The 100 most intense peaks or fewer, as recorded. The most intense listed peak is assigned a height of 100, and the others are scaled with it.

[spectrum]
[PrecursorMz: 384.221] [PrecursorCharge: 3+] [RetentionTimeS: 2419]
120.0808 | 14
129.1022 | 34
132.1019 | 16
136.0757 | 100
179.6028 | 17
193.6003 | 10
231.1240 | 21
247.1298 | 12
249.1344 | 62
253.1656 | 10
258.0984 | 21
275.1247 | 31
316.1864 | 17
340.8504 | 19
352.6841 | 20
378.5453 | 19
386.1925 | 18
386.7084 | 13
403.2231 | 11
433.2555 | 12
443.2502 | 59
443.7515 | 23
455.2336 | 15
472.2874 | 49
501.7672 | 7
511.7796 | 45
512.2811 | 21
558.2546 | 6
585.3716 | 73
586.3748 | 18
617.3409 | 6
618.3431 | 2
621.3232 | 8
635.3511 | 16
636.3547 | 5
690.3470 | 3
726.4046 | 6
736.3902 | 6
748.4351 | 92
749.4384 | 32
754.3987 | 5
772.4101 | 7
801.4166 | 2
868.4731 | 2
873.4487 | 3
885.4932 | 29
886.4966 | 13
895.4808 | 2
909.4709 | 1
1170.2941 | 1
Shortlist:
  KHHYLRPSL [0.99]
PTMs: none
Chemical formula: C53H83N17O12
Monoisotopic mass: 1149.6407 Da
Share of listed intensity explained: 75%
Cleavages seen: 7 of 8
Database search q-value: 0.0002
Source protein: X-ray repair cross-complementing protein 6 (XRCC6, P12956)
Protein positions: 358-366
Species: Homo sapiens
Termini: one end was not made by the enzyme
Order not fixed by the main ion series: P7-S8
Labelled peaks: 132.1019 is y1 | 136.0757 is immonium Y | 193.6003 is b3-NH3 2+ | 247.1298 is internal-HH-CO | 249.1344 is b2-NH3 | 275.1247 is internal-HH | 316.1864 is y3 | 378.5453 is p-NH3 3+ | 386.1925 is b3-NH3 | 403.2231 is b3 | 433.2555 is internal-YLR | 443.2502 is y7 2+ | 443.7515 is y7 2+ 13C | 472.2874 is y4 | 501.7672 is b8-NH3 2+ | 511.7796 is y8 2+ | 512.2811 is y8 2+ 13C | 585.3716 is y5 | 586.3748 is y5 13C | 748.4351 is y6 | 749.4384 is y6 13C | 868.4731 is y7-NH3 | 885.4932 is y7 | 886.4966 is y7 13C

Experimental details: Species of origin: Homo sapiens. Sample conditions: strain: MDA-MB-231; material: cell lysate; extract: RNA pull-down with biotinylated antisense probe, on-bead tryptic digest. The digestion used trypsin. These are HCD spectra acquired on Orbitrap Exploris 480.